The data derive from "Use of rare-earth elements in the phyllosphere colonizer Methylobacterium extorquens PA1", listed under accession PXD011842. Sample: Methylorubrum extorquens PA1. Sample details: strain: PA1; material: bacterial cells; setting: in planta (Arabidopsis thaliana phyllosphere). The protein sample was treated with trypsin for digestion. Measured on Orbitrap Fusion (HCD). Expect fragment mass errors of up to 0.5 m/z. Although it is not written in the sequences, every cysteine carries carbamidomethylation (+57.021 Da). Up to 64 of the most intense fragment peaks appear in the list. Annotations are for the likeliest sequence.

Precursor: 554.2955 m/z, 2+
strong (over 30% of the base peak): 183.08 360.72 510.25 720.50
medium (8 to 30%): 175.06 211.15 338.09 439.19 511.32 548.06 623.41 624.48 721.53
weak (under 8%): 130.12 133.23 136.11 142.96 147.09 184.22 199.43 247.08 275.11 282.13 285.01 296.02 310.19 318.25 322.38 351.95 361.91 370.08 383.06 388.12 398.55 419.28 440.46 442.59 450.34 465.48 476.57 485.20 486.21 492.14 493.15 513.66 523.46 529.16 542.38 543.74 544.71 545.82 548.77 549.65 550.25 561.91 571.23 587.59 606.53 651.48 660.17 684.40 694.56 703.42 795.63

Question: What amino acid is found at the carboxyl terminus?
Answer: Arginine, i.e. R.

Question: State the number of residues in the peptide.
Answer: 9 residues long.

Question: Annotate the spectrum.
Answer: y1+ +R 175.06 | y2+ +Y 338.09 | y3+ +T 439.19 | y4+ +A 510.25 | y5+ +L 623.41 | y6+ +P 720.50 | y6++ 360.72 | b2+ +(pyro)-QY 275.11 | b3+ +I 388.12 | b4+ +P 485.20 | b3-H2O+ 370.08 | a2+ 247.08 | imm(Y) 136.11 | y4+ iso1 511.32 | y5+ iso1 624.48 | y6+ iso1 721.53

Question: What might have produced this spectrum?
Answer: (pyro)-QYIPLATYR
Probability correct: 99%
Alternative assignments: none found

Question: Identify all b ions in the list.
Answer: b2, b3 and b4.